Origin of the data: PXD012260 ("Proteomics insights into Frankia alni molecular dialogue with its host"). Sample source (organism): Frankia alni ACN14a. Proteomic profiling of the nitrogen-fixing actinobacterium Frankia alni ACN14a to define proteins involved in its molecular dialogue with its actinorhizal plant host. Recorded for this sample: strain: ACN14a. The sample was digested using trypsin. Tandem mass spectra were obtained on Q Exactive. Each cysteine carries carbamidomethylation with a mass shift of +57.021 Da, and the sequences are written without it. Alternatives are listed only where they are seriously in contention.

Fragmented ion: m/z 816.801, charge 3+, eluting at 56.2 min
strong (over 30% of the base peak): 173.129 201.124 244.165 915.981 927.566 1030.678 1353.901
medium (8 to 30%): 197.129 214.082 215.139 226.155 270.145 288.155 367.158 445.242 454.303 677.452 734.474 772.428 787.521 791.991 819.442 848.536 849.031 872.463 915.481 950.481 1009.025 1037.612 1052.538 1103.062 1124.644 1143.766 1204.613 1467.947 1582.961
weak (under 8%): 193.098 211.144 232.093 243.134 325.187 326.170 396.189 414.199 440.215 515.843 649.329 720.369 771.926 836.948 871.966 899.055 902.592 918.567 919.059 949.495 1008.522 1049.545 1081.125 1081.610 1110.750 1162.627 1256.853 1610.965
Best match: SISSGYGTIDNPLLPLRPLPLPK
Estimated confidence: firm
Other contenders: n/a
Mods: none
Source protein: Uncharacterized protein (FRAAL3657, Q0RJL2)
Taxon: Frankia alni
Neutral mass: 2447.381 Da
Order not shown by the fragments: S1-I2, G5-Y6, P15-L19, P20-L21, P22-K23
Annotated peaks: 173.129 -> a2, 197.129 -> int TI-H2O, 201.124 -> b2, 211.144 -> int PL, 214.082 -> int SSG-H2O, 215.139 -> int TI, 226.155 -> y2-H2O, 232.093 -> int SSG, 244.165 -> y2, 270.145 -> b3-H2O, 288.155 -> b3, 325.187 -> int NPL, 414.199 -> b5-H2O, 440.215 -> int IDNP, 454.303 -> y4, 515.843 -> y9^2+, 677.452 -> y12^2+, 734.474 -> y13^2+, 791.991 -> y14^2+, 848.536 -> y15^2+, 849.031 -> y15^2+ isotope, 899.055 -> y16^2+, 918.567 -> y17-H2O^2+, 919.059 -> y17-NH3^2+, 927.566 -> y17^2+, 1030.678 -> y9, 1037.612 -> y19^2+, 1081.125 -> y20^2+, 1124.644 -> y21^2+, 1143.766 -> y10, 1256.853 -> y11, 1353.901 -> y12, 1467.947 -> y13, 1582.961 -> y14